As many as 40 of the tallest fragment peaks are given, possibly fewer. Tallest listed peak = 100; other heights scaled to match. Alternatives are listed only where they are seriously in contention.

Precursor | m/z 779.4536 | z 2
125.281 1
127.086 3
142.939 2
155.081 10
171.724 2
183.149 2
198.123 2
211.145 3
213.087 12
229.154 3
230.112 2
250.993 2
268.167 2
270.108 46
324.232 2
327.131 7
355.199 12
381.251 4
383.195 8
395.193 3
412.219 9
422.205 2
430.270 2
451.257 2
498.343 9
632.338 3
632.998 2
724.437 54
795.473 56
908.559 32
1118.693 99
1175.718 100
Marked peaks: 1175.72 y11 | 1118.69 y10 | 795.47 y7 | 724.44 y6 | 270.11 b3 | 908.56 y8 | 355.20 a4 | 213.09 int. PD | 155.08 b2 | 498.34 y4 | 383.20 b4 | 381.25 int. LGPL | 211.15 y2-H2O | 229.15 y2 | 632.34 b7-H2O | 127.09 a2 | 268.17 int. LGP | 422.21 b5-H2O
Match: GPDLGPLLAPELRPL
Reliability: 0.99
Formula: C72H120N18O20; Monoisotopic mass: 1556.8926 Da; Precursor mass error: +0.0 ppm; Protein: Very long-chain specific acyl-CoA dehydrogenase, mitochondrial (LOC113500974, A0A7E5WBC8); Cleavage: one end was not made by the enzyme

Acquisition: The study covers Spodoptera frugiperda and Trichoplusia ni. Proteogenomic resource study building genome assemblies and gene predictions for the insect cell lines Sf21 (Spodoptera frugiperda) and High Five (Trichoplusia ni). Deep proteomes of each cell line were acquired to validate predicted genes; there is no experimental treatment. The digestion used trypsin. Fragments with a clear isotope pattern were recalculated as singly charged ions.